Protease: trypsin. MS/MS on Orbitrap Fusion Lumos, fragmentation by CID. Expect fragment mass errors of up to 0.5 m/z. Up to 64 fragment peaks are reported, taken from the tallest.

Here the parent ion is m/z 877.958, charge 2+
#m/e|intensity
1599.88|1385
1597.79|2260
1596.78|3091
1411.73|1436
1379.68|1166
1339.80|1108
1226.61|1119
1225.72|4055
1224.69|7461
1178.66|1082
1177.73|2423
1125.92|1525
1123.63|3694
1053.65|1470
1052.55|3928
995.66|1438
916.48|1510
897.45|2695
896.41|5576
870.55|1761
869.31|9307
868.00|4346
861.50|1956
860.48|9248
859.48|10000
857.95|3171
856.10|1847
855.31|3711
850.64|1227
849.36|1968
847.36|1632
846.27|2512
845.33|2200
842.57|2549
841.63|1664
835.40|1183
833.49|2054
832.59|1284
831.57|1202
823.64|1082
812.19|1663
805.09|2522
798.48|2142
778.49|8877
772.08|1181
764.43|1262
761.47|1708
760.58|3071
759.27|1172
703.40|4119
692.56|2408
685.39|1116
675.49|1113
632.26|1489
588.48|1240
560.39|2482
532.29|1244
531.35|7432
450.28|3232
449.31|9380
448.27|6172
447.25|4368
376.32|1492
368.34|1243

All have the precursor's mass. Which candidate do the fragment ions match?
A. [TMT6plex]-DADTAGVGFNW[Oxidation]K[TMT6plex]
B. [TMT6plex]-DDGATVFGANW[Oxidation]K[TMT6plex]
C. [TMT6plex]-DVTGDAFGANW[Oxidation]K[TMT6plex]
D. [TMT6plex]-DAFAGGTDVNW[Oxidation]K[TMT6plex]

A
Ion matches (b and y): 16 for A, 5 for B, 4 for C and 7 for D.

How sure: 0.90
Ions assigned: 376.32 -> y1 | 531.35 -> b3 | 532.29 -> b3 isotope | 560.39 -> y2-H2O | 632.26 -> b4 | 675.49 -> y3-NH3 or a5 | 685.39 -> b5-H2O | 692.56 -> y3 | 703.40 -> b5 | 859.48 -> b7 | 869.31 -> prec-H2O^2 | 896.41 -> y5 | 897.45 -> y5 isotope | 916.48 -> b8 | 995.66 -> y6 | 1052.55 -> y7 | 1053.65 -> y7 isotope | 1123.63 -> y8 | 1177.73 -> b10 | 1178.66 -> b10 isotope | 1224.69 -> y9 | 1225.72 -> y9 isotope | 1339.80 -> y10 | 1379.68 -> b11